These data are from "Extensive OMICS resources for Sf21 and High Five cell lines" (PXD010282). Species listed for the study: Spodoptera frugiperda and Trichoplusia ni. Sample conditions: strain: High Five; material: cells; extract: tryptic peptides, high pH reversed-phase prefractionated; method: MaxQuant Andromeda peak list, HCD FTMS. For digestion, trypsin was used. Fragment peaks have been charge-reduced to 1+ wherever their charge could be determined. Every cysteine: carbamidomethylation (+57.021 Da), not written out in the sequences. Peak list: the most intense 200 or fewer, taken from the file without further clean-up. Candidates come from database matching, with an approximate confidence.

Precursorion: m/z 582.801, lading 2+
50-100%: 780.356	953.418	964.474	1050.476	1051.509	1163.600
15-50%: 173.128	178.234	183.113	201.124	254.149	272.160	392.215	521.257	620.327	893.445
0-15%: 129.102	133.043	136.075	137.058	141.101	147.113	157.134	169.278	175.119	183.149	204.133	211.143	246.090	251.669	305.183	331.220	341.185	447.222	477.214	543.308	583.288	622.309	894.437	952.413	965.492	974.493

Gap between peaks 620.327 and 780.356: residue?
They sit 160.029 apart, and that matches cysteine (C) with carbamidomethylation (residue mass 160.031).

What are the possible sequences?
ISALCVESTGK (prob. 0.99)

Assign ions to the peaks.
129.10 [y1-H2O]; 133.04 [Imm-C(cam)]; 147.11 [y1]; 173.13 [a2]; 183.11 [b2-H2O]; 201.12 [b2]; 204.13 [y2]; 254.15 [b3-H2O]; 272.16 [b3]; 305.18 [y3]; 392.22 [y4]; 447.22 [y8^2+]; 521.26 [y5]; 620.33 [y6]; 780.36 [y7]; 893.45 [y8]; 964.47 [y9]; 1051.51 [y10]

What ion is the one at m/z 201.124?
The identity of the m/z 201.124 peak is b2: the first 2 residues (IS), charge 1+.

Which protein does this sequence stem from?
Lethal(2) giant larvae protein isoform X1 (LOC113492109, A0A7E5VAA9, Trichoplusia ni), residues 130 to 140.

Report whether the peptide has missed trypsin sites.
Zero.